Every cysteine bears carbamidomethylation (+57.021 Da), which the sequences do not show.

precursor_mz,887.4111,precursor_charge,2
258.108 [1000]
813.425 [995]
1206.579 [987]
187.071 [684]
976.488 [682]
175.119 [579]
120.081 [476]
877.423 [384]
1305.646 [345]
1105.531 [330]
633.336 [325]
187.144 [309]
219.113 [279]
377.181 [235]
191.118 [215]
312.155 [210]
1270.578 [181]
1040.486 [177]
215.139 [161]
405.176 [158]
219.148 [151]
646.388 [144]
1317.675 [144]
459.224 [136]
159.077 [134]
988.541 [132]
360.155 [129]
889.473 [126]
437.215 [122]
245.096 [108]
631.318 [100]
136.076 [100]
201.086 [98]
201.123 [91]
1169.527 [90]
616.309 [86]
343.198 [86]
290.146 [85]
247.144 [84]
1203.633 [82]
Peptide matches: {"GEAFVTEYPM(+15.99)PVFDR": "99%"}
Modified residues: oxidation on M10
Chemical formula: C81H116N18O25S
Monoisotopic mass: 1772.8080 Da
Mass error: -0.2 ppm
Intensity explained: 85%
Bonds covered: 11 of 14
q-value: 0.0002
Protein match: Glycine reductase complex selenoprotein GrdB2 (grdB-2, Q73KU8)
Measured neutral mass: 1772.808 Da
Residues the ladder does not order: G1-E2, P9-M10, P11-V12
Annotated peaks: {"120.08": "F immonium", "136.08": "Y immonium", "159.08": "a2", "175.12": "y1", "187.07": "b2", "191.12": "int AF-CO", "201.09": "int EA", "201.12": "int VT", "219.11": "int AF", "219.15": "int FV-CO", "245.10": "int PM(+15.99)", "247.14": "int FV", "258.11": "b3", "290.15": "y2", "377.18": "a4", "405.18": "b4", "437.22": "y3", "459.22": "int PVFD", "616.31": "y5-NH3", "633.34": "y5", "813.43": "y7-CH4SO", "877.42": "y7", "976.49": "y8-CH4SO", "1040.49": "y8", "1105.53": "y9-CH4SO", "1169.53": "y9", "1206.58": "y10-CH4SO", "1270.58": "y10", "1305.65": "y11-CH4SO"}

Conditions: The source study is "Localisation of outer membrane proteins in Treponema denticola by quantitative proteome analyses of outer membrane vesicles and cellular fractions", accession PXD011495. Source organism: Treponema denticola ATCC 35405. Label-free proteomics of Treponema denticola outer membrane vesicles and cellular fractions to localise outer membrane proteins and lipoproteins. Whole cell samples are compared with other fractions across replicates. Sample conditions: strain: ATCC 35405. The proteins had been digested by trypsin. The instrument used was Q Exactive.